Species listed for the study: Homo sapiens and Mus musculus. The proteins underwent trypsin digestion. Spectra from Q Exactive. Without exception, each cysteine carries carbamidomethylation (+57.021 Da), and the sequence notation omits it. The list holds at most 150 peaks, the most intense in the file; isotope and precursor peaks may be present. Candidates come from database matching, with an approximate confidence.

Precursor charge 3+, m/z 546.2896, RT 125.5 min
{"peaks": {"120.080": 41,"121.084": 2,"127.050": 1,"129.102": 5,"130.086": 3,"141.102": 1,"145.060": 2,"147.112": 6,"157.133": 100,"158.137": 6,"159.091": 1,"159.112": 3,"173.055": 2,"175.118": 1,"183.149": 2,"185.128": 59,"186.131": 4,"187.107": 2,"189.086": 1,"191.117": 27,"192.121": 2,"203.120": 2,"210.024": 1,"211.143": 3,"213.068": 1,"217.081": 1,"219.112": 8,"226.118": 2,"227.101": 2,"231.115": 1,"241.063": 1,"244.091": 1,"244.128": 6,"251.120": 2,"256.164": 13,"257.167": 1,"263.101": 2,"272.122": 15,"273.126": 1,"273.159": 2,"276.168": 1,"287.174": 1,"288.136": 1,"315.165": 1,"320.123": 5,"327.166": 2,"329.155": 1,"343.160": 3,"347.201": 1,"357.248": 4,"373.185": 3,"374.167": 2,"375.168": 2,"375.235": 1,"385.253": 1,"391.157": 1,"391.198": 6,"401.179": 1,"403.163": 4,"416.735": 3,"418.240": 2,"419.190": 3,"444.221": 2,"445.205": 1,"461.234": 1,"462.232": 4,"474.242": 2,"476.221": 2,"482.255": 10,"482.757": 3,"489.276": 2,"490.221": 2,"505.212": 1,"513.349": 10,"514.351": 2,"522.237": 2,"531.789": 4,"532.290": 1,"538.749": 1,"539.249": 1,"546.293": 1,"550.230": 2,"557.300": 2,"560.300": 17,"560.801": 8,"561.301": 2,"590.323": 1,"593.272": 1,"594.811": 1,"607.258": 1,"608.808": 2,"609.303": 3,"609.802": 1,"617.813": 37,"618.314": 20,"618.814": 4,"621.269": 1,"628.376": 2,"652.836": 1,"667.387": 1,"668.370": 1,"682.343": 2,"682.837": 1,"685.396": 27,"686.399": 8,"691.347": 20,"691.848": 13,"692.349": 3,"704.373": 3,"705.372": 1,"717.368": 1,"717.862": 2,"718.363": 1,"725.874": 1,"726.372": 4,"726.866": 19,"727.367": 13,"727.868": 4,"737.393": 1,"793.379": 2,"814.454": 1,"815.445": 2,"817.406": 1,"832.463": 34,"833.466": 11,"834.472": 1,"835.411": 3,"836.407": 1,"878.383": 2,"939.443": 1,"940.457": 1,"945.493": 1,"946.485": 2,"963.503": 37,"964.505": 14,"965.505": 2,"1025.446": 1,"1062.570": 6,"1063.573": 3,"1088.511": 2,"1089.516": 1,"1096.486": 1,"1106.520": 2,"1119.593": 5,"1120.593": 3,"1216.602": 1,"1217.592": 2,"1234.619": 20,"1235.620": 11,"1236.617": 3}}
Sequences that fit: {"ALAFN[Deamidated]GVMFGDRPLK": "very strong"}
Modifications: deamidation on N5
Precursor error: +1.6 ppm
Cleavages seen: 12 of 14
Precursor neutral mass: 1635.847 Da
Residues whose order the peaks leave open: A1-L2, P13-L14
Identified fragments: 147.112 (y1) | 357.248 (y3) | 513.349 (y4) | 628.376 (y5) | 685.396 (y6) | 832.463 (y7) | 416.735 (y7^2) | 963.503 (y8) | 482.255 (y8^2) | 1062.570 (y9) | 531.789 (y9^2) | 1119.593 (y10) | 560.300 (y10^2) | 1234.619 (y11) | 617.813 (y11^2) | 691.347 (y12^2) | 461.234 (y12^3) | 726.866 (y13^2) | 185.128 (b2) | 256.164 (b3) | 129.102 (y1-H2O) | 130.086 (y1-NH3) | 667.387 (y6-H2O) | 668.370 (y6-NH3) | 814.454 (y7-H2O) | 815.445 (y7-NH3) | 945.493 (y8-H2O) | 946.485 (y8-NH3) | 1216.602 (y11-H2O) | 1217.592 (y11-NH3) | 608.808 (y11-H2O^2) | 609.303 (y11-NH3^2) | 682.343 (y12-H2O^2) | 717.862 (y13-H2O^2) | 157.133 (a2) | 145.060 (int N[Deamidated]G-CO) | 173.055 (int N[Deamidated]G) | 183.149 (int PL-CO) | 191.117 (int AF-CO) | 203.120 (int VM-CO) | 211.143 (int PL) | 219.112 (int AF) | 231.115 (int VM) | 263.101 (int FN[Deamidated]) | 272.122 (int N[Deamidated]GV) | 288.136 (int GVM) | 320.123 (int FN[Deamidated]G) | 329.155 (int GDR) | 391.157 (int AFN[Deamidated]G) | 403.163 (int N[Deamidated]GVM) | 419.190 (int FN[Deamidated]GV) | 476.221 (int FGDR) | 120.080 (Imm-F) | 121.084 (Imm-F+i) | 158.137 (a2+i) | 186.131 (b2+i) | 192.121 (int AF-CO+i) | 257.167 (b3+i) | 273.126 (int N[Deamidated]GV+i) | 482.757 (y8^2+i) | 514.351 (y4+i) | 532.290 (y9^2+i) | 560.801 (y10^2+i) | 561.301 (y10^2+2i) | 609.802 (y11-NH3^2+i) | 618.314 (y11^2+i) | 618.814 (y11^2+2i) | 686.399 (y6+i) | 691.848 (y12^2+i) | 692.349 (y12^2+2i) | 718.363 (y13-H2O^2+i) | 727.367 (y13^2+i) | 727.868 (y13^2+2i) | 833.466 (y7+i) | 834.472 (y7+2i) | 964.505 (y8+i) | 965.505 (y8+2i) | 1063.573 (y9+i) | 1120.593 (y10+i) | 1235.620 (y11+i) | 1236.617 (y11+2i)